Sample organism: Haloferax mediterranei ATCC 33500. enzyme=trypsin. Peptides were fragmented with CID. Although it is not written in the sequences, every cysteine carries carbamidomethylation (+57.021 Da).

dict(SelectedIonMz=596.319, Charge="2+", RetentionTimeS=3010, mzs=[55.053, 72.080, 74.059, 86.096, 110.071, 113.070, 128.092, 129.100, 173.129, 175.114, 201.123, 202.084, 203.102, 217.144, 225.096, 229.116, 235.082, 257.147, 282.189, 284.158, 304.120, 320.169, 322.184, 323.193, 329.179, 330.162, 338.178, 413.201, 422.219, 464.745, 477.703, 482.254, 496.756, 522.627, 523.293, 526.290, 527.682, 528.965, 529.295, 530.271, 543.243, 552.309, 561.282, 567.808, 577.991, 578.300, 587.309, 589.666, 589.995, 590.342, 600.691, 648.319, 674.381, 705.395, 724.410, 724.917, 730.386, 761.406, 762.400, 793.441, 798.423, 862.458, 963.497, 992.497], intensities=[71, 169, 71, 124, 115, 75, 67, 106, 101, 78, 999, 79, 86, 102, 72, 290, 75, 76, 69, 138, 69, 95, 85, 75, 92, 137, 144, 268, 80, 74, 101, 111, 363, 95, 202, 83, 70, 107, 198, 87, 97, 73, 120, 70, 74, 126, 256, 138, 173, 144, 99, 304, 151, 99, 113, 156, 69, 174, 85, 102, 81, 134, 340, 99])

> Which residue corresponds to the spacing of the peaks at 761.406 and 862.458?
Observed difference: 101.052. Matching residue: threonine (T). Residue mass: 101.048.

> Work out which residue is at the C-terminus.
Lysine, i.e. K.

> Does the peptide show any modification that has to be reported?
No modifications to list.

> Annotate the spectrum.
[(561.282, "y5"), (648.319, "y6 +S"), (761.406, "y7 +L"), (862.458, "y8 +T"), (963.497, "y9 +T"), (482.254, "y9^2"), (229.116, "b2 +DI"), (330.162, "b3 +T"), (413.201, "b4-18"), (526.290, "b5-18"), (201.123, "a2"), (587.309, "prec-18^2"), (74.059, "imm. T"), (86.096, "imm. L/I")]

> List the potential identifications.
- DITTLSGDELK	fairly high, 90%

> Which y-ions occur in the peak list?
y5, y6, y7, y8 and y9.